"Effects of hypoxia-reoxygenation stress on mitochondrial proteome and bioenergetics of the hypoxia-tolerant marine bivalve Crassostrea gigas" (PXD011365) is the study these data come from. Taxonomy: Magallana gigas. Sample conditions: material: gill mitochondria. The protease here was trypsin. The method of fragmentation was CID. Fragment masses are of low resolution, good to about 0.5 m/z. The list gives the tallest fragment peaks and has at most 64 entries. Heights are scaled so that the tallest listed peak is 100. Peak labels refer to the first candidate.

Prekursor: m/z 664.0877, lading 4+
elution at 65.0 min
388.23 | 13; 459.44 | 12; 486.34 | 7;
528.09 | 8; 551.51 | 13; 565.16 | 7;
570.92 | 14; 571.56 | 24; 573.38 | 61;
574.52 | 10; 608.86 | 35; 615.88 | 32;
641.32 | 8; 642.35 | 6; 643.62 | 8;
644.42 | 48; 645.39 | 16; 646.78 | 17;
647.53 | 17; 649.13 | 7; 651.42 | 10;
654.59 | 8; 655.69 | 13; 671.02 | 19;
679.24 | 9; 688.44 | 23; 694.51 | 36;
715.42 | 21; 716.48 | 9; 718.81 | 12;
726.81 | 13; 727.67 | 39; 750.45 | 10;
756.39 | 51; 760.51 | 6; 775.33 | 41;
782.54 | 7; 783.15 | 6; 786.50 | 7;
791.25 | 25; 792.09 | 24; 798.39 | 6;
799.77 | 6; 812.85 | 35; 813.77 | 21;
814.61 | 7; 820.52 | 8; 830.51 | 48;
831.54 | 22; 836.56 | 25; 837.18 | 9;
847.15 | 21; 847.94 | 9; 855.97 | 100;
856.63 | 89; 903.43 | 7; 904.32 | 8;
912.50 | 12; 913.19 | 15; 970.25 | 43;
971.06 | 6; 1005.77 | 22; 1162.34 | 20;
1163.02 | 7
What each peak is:
y4+	388.23
y5+	459.44
y6+	573.38
y7+	644.42
y8+	715.42
y9+	830.51
y16+++	565.16
b12++	727.67
b14++	855.97
b15++	912.50
b16++	970.25
b17++	1005.77
b21++	1162.34
b13-H2O++	782.54
a7+	820.52
y16++ or b14-H2O++	847.15
y6+ iso1	574.52
y7+ iso1	645.39
y8+ iso1	716.48
y9+ iso1	831.54
Hits:
1. LTQENFDLQHQVQELDAANAGLAK (high)
Modifications: none
Monoisotopic mass: 2652.3144 Da
Error: +2.8 ppm
Intensity explained: 41%
Bond coverage: 10 of 23
Organism: Magallana gigas
Order taken from the database: L1-L8, Q9-V12, Q13-E14, L22-K24